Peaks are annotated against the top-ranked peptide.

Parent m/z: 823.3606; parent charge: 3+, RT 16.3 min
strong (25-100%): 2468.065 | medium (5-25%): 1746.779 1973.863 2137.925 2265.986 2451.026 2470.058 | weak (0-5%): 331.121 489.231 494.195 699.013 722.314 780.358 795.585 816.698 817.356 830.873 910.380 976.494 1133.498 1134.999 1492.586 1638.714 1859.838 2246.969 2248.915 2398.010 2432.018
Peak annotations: none
Potential peptides: no reliable match

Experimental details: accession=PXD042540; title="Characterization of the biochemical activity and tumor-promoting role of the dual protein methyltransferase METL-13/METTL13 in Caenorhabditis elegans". Taxon: Caenorhabditis elegans. The peptides result from digestion with Glu-C.